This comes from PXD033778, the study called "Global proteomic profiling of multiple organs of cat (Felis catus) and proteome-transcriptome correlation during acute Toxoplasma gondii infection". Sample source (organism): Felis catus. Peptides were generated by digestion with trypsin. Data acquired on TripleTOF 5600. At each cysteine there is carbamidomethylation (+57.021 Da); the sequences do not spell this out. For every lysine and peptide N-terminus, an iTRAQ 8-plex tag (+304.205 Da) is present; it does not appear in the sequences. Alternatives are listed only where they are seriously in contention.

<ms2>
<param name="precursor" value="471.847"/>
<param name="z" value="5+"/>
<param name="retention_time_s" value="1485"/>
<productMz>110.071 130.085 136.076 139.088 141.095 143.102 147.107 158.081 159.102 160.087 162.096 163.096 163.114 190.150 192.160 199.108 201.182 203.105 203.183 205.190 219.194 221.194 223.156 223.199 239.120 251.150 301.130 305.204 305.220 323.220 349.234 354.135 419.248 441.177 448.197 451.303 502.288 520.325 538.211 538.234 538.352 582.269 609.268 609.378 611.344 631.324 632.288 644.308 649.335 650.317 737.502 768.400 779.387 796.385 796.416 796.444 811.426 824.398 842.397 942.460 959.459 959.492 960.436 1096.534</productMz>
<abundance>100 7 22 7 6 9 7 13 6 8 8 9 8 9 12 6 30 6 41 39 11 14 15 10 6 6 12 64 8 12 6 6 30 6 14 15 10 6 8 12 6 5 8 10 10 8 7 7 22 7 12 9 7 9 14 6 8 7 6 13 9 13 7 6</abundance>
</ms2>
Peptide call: NTEFYHIPTHSDASK
Certainty: secure, 99%
PTMs: only the fixed ones | Bond coverage: 7 of 14 | Protein: PDZ and LIM domain 5 (PDLIM5, A0ABI7XWW3)
Marked peaks: 110.07 H immonium; 136.08 Y immonium; 419.25 b1; 448.20 int FYH; 502.29 b2-H2O; 538.35 y2; 609.38 y3; 631.32 b3-H2O; 649.34 b3; 779.39 b4-NH3; 796.42 b4; 942.46 b5-NH3; 959.49 b5; 1096.53 b6